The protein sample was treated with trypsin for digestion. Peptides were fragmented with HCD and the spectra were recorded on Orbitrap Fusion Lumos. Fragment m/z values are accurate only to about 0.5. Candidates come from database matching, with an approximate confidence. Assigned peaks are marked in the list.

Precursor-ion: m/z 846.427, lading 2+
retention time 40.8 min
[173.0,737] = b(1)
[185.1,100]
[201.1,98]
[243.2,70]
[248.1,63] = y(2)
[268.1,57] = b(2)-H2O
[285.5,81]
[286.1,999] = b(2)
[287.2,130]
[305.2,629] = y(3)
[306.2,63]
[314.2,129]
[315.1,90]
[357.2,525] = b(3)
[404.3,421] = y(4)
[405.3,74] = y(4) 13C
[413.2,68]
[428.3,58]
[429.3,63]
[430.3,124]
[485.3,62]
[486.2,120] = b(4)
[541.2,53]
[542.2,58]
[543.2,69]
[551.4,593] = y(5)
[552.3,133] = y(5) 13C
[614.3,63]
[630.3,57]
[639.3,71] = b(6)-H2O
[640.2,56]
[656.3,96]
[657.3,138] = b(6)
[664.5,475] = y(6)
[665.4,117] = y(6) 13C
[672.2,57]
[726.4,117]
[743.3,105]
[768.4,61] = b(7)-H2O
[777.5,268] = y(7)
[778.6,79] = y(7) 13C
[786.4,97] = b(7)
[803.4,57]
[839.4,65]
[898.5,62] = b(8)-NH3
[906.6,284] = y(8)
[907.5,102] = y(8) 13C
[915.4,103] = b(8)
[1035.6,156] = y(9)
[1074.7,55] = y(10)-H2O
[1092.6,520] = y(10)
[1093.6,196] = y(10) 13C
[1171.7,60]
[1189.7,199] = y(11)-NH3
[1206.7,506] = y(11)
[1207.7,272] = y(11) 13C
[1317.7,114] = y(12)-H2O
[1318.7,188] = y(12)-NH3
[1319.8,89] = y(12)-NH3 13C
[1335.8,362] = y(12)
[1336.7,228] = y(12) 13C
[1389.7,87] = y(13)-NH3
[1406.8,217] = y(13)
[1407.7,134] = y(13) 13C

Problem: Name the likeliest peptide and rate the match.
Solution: [Carbamyl]-ELAENGEEILFVGTK
P(correct): 90%

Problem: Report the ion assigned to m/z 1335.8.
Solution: Peak m/z 1335.8 -> y(12): the last 12 residues (ENGEEILFVGTK), charge 1+.